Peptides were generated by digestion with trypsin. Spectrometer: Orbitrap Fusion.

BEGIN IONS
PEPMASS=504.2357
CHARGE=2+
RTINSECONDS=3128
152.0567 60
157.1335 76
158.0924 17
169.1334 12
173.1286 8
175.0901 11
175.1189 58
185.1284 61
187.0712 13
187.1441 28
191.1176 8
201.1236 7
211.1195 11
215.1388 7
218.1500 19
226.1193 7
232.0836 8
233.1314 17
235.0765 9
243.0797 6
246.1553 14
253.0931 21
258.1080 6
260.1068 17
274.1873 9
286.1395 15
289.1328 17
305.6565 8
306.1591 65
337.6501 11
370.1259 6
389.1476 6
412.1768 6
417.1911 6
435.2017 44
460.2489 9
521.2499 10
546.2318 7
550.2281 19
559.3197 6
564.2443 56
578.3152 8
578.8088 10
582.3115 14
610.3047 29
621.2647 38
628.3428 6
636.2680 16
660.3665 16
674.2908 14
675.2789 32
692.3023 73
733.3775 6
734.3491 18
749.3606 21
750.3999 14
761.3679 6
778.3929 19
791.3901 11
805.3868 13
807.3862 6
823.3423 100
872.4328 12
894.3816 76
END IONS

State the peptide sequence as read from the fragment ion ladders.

Precursor m/z 504.2357 at 2+ works out to 1006.457 Da neutral mass.

The y ions, taken from the C-terminus, build up from water plus a proton (19.018):
y1 175.1189: +156.1011 = R
y2 306.1591: +131.0402 = M
y3 435.2017: +129.0426 = E
y4 564.2443: +129.0426 = E
y5 692.3023: +128.0580 = Q
y6 823.3423: +131.0400 = M
y7 894.3816: +71.0393 = A
Difference between MH+ and the last y ion: 113.08 = L/I

Answer: the peptide is LAMQEEMR, with calculated mass 1006.458 Da. Caveat: nothing in these steps tells L from I.

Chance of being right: 99%
Assigned peaks: 175.1189 y1 | 306.1591 y2 | 435.2017 y3 | 564.2443 y4 | 692.3023 y5 | 823.3423 y6 | 412.1768 y6++ | 894.3816 y7 | 185.1284 b2 | 158.0924 y1-NH3 | 289.1328 y2-NH3 | 417.1911 y3-H2O | 546.2318 y4-H2O | 674.2908 y5-H2O | 675.2789 y5-NH3 | 337.6501 y5-H2O++ | 157.1335 a2 | 258.1080 internal QE | 260.1068 internal MQ | 389.1476 internal MQE